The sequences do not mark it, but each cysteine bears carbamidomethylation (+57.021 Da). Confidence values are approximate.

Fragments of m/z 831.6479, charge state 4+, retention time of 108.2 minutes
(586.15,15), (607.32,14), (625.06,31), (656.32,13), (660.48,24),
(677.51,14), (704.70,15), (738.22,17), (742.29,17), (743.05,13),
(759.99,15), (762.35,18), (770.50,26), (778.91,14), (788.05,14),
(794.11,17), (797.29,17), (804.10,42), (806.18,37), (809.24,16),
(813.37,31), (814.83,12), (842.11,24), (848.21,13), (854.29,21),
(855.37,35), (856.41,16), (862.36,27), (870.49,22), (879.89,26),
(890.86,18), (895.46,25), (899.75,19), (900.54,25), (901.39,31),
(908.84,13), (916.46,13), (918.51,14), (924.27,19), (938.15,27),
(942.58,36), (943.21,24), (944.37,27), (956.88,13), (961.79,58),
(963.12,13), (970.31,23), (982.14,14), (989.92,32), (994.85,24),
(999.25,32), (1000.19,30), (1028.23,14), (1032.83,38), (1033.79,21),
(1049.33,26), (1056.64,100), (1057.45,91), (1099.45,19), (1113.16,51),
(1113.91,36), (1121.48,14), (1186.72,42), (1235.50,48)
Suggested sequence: VEIVAIN[+0.9840]DPFIDLNYMVYMFQYDSTHGK
Assignment confidence: 55%
Not ruled out: VEIVAINDPFIDLNYMVYMFQYDSTHGK via the M+1 peak (confidence 20%); VEIVAINDPFIDLN[+0.9840]YMVYMFQYDSTHGK (confidence 10%)
Neutral mass: 3322.562 Da
Peak labels under the best match:
  1056.64 y17++
  1113.16 y18++
  1235.50 y20++
  1186.72 y19++
  804.10 y13++
  1032.83 y26+++
  942.58 y15++
  855.37 b8
  999.25 y16++
  1099.45 b10
  856.41 b8 isotope
  1121.48 b19++

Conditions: Peptides were generated by digestion with trypsin. Fragmentation by CID. Fragment tolerance: 0.5 m/z.